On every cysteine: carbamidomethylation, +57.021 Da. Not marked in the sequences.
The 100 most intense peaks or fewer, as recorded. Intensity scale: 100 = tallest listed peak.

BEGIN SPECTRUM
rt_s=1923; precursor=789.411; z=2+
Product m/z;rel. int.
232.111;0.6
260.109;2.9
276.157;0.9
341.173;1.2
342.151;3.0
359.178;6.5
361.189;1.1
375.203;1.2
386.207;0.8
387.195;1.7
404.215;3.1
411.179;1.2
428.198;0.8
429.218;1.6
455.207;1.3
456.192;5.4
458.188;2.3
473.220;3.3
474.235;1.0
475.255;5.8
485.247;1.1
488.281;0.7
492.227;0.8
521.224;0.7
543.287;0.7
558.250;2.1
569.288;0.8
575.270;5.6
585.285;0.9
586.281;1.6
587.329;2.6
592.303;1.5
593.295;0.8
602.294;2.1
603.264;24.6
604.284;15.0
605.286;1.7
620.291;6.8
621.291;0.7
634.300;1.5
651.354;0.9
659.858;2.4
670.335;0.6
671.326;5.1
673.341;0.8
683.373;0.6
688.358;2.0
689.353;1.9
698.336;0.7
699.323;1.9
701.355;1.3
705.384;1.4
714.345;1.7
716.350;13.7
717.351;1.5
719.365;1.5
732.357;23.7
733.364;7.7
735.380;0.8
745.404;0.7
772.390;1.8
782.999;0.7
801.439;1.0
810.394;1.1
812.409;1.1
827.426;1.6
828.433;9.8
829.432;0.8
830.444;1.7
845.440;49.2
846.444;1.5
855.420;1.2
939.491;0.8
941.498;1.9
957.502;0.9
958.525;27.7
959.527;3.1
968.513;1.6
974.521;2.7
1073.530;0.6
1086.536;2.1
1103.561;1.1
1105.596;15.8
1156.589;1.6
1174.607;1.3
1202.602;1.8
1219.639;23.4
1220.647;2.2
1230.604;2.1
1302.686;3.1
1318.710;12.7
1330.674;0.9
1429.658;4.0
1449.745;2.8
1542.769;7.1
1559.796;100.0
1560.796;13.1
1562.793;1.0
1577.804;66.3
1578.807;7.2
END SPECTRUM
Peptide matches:
- QMVNFILQEAQEK [99%]
Formula: C69H112N18O22S; Calculated mass: 1576.7919 Da; Share of listed intensity explained: 62%; Order not shown by the fragments: E12-K13
Annotation: a2 at 232.111; b2 at 260.109; y2 at 276.157; b3-NH3 at 342.151; b3 at 359.178; internal VNF at 361.189; internal NFI at 375.203; y3-H2O at 386.207; y3-NH3 at 387.195; y3 at 404.215; b4-H2O at 455.207; b4-NH3 at 456.192; internal EAQE at 458.188; b4 at 473.220; y4 at 475.255; internal MVNF at 492.227; y5-H2O at 586.281; b5-NH3 at 603.264; b5 at 620.291; b5 isotope at 621.291; y11^2+ at 659.858; y6-H2O at 714.345; b6-NH3 at 716.350; b6-NH3 isotope at 717.351; y6 at 732.357; y6 isotope at 733.364; y7-H2O at 827.426; y7 at 845.440; y7 isotope at 846.444; y8-NH3 at 941.498; b8-NH3 at 957.502; y8 at 958.525; y8 isotope at 959.527; b8 at 974.521; b9-NH3 at 1086.536; b9 at 1103.561; y9 at 1105.596; b10-H2O at 1156.589; b10 at 1174.607; y10-NH3 at 1202.602; y10 at 1219.639; y10 isotope at 1220.647; y11 at 1318.710; y12 at 1449.745; prec at 1577.804; prec isotope at 1578.807

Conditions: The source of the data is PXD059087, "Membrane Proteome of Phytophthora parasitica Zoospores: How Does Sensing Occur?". The sample analysed here came from Phytophthora nicotianae. The sample: material: zoospore flagella membrane fraction; time: zoospore stage; medium: V8 liquid medium, then 2% water agar for 7 days, zoospores released in water; extract: membrane-enriched (Mem-PER), SDS-PAGE gel band in-gel tryptic digest. The protease used was trypsin. Data acquired on timsTOF Pro.